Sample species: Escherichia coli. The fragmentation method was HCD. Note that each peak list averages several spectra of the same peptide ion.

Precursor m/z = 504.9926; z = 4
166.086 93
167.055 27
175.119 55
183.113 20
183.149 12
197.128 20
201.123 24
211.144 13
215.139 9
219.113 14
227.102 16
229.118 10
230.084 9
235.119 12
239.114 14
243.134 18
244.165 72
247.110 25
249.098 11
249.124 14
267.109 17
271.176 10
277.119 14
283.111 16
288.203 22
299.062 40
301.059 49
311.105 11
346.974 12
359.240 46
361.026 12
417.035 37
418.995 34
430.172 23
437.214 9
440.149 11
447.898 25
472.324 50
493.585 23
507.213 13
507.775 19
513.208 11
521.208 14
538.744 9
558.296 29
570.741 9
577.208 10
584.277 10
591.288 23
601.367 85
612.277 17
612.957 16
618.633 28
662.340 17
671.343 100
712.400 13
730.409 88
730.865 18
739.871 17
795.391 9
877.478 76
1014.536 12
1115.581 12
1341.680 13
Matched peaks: y1 175.119, b2-CH4SO 183.113, int. EL-CO 215.139, int. PE 227.102, int. HP 235.119, int. TH 239.114, int. EL 243.134, b2 247.110, int. EH-H2O 249.098, int. FE-CO 249.124, int. EH 267.109, y2-NH3 271.176, int. FE 277.119, int. M[Oxidation]Y-CO 283.111, y2 288.203, int. M[Oxidation]Y 311.105, y3 359.240, int. YEH 430.172, int. M[Oxidation]YE 440.149, y11+++ 447.898, y4 472.324, y12+++ 493.585, y8++ 507.775, b4-H2O 521.208, y9++ 558.296, b9++ 570.741, int. M[Oxidation]YEH 577.208, y5 601.367, b5-CH4SO 612.277, y11-H2O++ 662.340, y11++ 671.343, y6-H2O 712.400, y6 730.409, y12-H2O++ 730.865, y12++ 739.871, y13-H2O++ 795.391, y7 877.478, y8 1014.536, y9 1115.581, y11 1341.680
Ranked matches:
* VM[Oxidation]YEHPETHFEELALR, probability 99%
Molecular formula: C90H133N23O28S; Monoisotopic mass: 2015.9411 Da; Bonds covered: 12 of 15; Species: Escherichia coli; Order not fixed by the main ion series: V1-M2, Y3-E4, P6-E7